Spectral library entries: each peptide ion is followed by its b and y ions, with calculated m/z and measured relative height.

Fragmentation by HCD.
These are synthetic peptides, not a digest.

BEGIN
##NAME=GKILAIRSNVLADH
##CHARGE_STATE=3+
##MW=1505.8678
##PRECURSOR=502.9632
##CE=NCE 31
"mass/charge","Int.","annotation"
"156.077","826","y1+"
"186.124","999","b2+"
"271.104","331","y2+"
"299.208","376","b3+"
"342.141","186","y3+"
"376.761","4","b7++"
"412.292","64","b4+"
"420.277","10","b8++"
"455.225","79","y4+"
"456.238","44","y8++"
"477.298","11","b9++"
"483.329","22","b5+"
"512.780","112","y9++"
"526.832","23","b10++"
"548.299","418","y10++"
"554.293","12","y5+"
"583.374","9","b11++"
"604.841","876","y11++"
"618.893","6","b12++"
"661.383","693","y12++"
"668.336","4","y6+"
"676.406","15","b13++"
"725.430","2","y13++"
"755.368","7","y7+"
"839.546","14","b8+"
"911.469","3","y8+"
"1052.657","28","b10+"
"1095.591","15","y10+"
"1208.675","2","y11+"
END

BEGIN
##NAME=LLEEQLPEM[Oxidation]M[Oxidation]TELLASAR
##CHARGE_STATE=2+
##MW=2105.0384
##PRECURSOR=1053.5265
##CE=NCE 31
"mass/charge","Int.","annotation"
"175.119","83","y1+"
"227.175","285","b2+"
"246.156","53","y2+"
"333.188","203","y3+"
"356.218","221","b3+"
"404.225","274","y4+"
"485.261","162","b4+"
"517.309","185","y5+"
"577.781","23","y10++"
"613.319","380","b5+"
"630.393","129","y6+"
"690.828","493","y12++"
"726.403","173","b6+"
"747.371","121","y13++"
"759.436","63","y7+"
"860.484","98","y8+"
"1007.519","58","y9+"
"1246.569","19","b10+"
"1283.597","42","y11+"
"1380.650","999","y12+"
"1493.734","132","y13+"
"1621.792","28","y14+"
"1879.878","17","y16+"
END

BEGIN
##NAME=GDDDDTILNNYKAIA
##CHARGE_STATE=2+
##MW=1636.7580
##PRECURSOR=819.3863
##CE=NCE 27
"mass/charge","Int.","annotation"
"173.056","155","b2+"
"203.139","384","y2+"
"274.176","54","y3+"
"288.083","223","b3+"
"402.271","468","y4+"
"403.110","239","b4+"
"518.137","376","b5+"
"565.334","224","y5+"
"618.335","52","y11++"
"619.184","500","b6+"
"679.377","247","y6+"
"682.802","74","b12++"
"718.320","568","b13++"
"732.268","432","b7+"
"774.862","111","b14++"
"793.420","593","y7+"
"845.352","196","b8+"
"906.504","999","y8+"
"959.395","78","b9+"
"1019.588","297","y9+"
"1073.438","60","b10+"
"1120.636","196","y10+"
"1235.663","96","y11+"
"1236.501","115","b11+"
"1364.596","67","b12+"
"1435.634","701","b13+"
END

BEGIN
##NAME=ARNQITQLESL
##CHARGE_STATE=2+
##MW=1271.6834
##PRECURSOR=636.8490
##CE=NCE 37
"mass/charge","Int.","annotation"
"132.102","391","y1+"
"219.134","621","y2+"
"228.146","30","b2+"
"292.169","38","b5++"
"342.188","109","b3+"
"342.693","86","b6++"
"348.177","23","y3+"
"406.722","59","b7++"
"463.264","50","b8++"
"470.247","317","b4+"
"571.302","30","b10++"
"583.331","392","b5+"
"684.379","270","b6+"
"812.437","999","b7+"
"925.521","291","b8+"
"1054.564","434","b9+"
"1141.596","36","b10+"
END

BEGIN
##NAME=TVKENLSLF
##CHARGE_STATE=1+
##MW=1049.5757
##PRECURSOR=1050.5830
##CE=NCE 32
"mass/charge","Int.","annotation"
"201.123","221","b2+"
"329.218","133","b3+"
"458.261","610","b4+"
"572.304","717","b5+"
"685.388","999","b6+"
"772.420","288","b7+"
"850.467","570","y7+"
"885.504","313","b8+"
END

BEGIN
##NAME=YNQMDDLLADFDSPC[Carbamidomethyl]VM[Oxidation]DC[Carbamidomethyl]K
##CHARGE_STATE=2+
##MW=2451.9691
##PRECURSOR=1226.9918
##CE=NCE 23
"mass/charge","Int.","annotation"
"307.143","279","y2+"
"406.172","218","b3+"
"422.170","386","y3+"
"537.213","74","b4+"
"569.206","357","y4+"
"652.240","89","b5+"
"767.266","92","b6+"
"880.351","356","b7+"
"925.358","999","y7+"
"993.435","721","b8+"
"1012.390","679","y8+"
"1064.472","390","b9+"
"1088.439","213","y18++"
"1127.417","424","y9+"
"1179.499","381","b10+"
"1274.485","420","y10+"
"1326.567","183","b11+"
"1389.512","683","y11+"
"1441.594","306","b12+"
"1460.549","868","y12+"
"1528.626","234","b13+"
"1573.633","285","y13+"
END